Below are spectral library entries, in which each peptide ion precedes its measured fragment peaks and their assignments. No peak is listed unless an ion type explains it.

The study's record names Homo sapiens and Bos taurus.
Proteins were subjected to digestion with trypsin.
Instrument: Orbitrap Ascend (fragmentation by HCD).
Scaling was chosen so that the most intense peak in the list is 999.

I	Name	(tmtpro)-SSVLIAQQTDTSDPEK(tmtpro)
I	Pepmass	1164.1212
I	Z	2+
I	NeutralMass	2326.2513
|Mass|Abundance|Ion|
|-----|-----|-----|
|392.244|82|b1|
|451.314|237|y1|
|461.267|20|b2-H2O|
|479.269|95|b2|
|550.349|73|a3|
|560.333|29|b3-H2O|
|578.342|221|b3|
|580.370|25|y2|
|663.429|23|a4|
|677.409|999|y3|
|691.422|336|b4|
|776.511|20|a5|
|792.435|72|y4|
|804.508|337|b5|
|875.536|166|b6|
|879.467|54|y5|
|980.510|127|y6|
|1003.601|106|b7|
|1095.541|59|y7|
|1131.679|69|b8|
|1155.593|120|precursor-NH3(2+)|
|1196.578|83|y8|
|1232.707|36|b9|
|1324.619|61|y9|
|1347.741|106|b10|
|1435.700|35|y10-NH3|
|1448.814|25|b11|
|1452.708|78|y10|
|1523.744|165|y11|
|1535.827|31|b12|
|1633.845|33|b13-NH3|
|1636.817|42|y12|
|1637.825|57|y12 M+1|
|1650.821|293|b13|
|1749.900|38|y13|
Probability: 99%

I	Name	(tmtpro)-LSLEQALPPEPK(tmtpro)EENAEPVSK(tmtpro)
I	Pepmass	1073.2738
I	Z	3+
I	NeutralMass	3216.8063
|Mass|Abundance|Ion|
|-----|-----|-----|
|305.212|79|cleaved tag|
|324.154|45|internal-PPE|
|418.292|160|b1|
|451.316|140|y1|
|505.323|95|b2|
|538.342|143|y2|
|618.405|92|b3|
|734.464|325|y4|
|747.459|139|b4|
|875.520|201|b5|
|918.518|239|y11(2+)|
|946.546|405|b6|
|1031.587|77|y13(2+)|
|1059.625|963|b7|
|1080.078|999|y14(2+)|
|1177.643|44|y8|
Probability: 99%

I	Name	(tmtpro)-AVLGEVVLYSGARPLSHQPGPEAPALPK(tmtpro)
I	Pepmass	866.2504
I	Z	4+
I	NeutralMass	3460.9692
|Mass|Abundance|Ion|
|-----|-----|-----|
|169.095|55|internal-AP|
|227.102|49|internal-PE|
|282.180|47|internal-PAL|
|298.136|101|internal-PEA|
|305.212|69|cleaved tag|
|376.247|71|b1|
|415.276|62|y5(2+)|
|451.314|129|y1|
|475.314|69|b2|
|548.367|999|y2|
|588.396|67|b3|
|640.873|431|y10(2+)|
|661.446|89|y3|
|695.896|47|y11-H2O(2+)|
|728.075|93|b18(3+)|
|732.479|58|y4|
|774.454|162|b5|
|779.431|90|b20(3+)|
|810.454|71|b13(2+)|
|829.535|583|y5|
|854.782|88|b22(3+)|
|873.510|116|b6|
|878.465|246|b23(3+)|
|959.045|46|b16(2+)|
|1027.576|244|b17(2+)|
|1091.601|688|b18(2+)|
|1126.661|58|y8|
|1280.741|107|y10|
Probability: 90%

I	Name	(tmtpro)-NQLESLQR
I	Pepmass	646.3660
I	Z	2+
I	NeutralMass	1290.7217
|Mass|Abundance|Ion|
|-----|-----|-----|
|158.090|145|y1-NH3|
|175.117|999|y1|
|286.147|188|y2-NH3|
|305.210|226|cleaved tag|
|419.249|154|b1|
|503.289|472|y4|
|547.312|255|b2|
|637.352|380|precursor-H2O(2+)|
|637.843|601|precursor-NH3(2+)|
|660.383|160|b3|
|745.414|102|y6|
|789.435|430|b4|
|858.470|115|b5-H2O|
|859.439|97|b5-NH3|
|873.479|90|y7|
|876.472|221|b5|
|989.547|203|b6|
|1117.610|267|b7|
Probability: 99%